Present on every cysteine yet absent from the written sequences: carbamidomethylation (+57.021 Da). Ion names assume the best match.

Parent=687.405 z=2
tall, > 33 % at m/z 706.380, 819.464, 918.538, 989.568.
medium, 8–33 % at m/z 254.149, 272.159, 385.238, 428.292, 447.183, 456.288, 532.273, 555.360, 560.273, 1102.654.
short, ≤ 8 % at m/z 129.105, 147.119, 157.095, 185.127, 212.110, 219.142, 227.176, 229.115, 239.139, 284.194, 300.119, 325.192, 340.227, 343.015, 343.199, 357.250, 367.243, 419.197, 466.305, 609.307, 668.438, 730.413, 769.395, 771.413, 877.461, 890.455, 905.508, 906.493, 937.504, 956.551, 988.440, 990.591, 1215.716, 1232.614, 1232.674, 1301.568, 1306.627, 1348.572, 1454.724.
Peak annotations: 185.127 -> internal LA, 227.176 -> internal LL, 254.149 -> b3-H2O, 272.159 -> b3, 300.119 -> internal PSD, 357.250 -> a4, 385.238 -> b4, 456.288 -> b5, 555.360 -> b6, 560.273 -> internal PSDFL, 668.438 -> b7, 706.380 -> y6, 819.464 -> y7, 918.538 -> y8, 989.568 -> y9, 1102.654 -> y10, 1215.716 -> y11
Putative peptide: ASLLAVLPSDFLK
P(correct): 99%
Modifications: none | Intensity explained: 72% | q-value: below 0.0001 | Neutral mass: 1372.795 Da

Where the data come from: This one is from Sus scrofa domesticus. The study compares the proteome of fresh and frozen-thawed boar spermatozoa taken from the cauda epididymis and from the ejaculate of the same boars, which differ in how well they survive freezing. Four sperm sources (fresh and frozen-thawed, epididymal and ejaculated) were quantified by SWATH with three technical replicates each. Sample details: material: spermatozoa. Proteolysis was carried out with trypsin. Which instrument? TripleTOF 5600.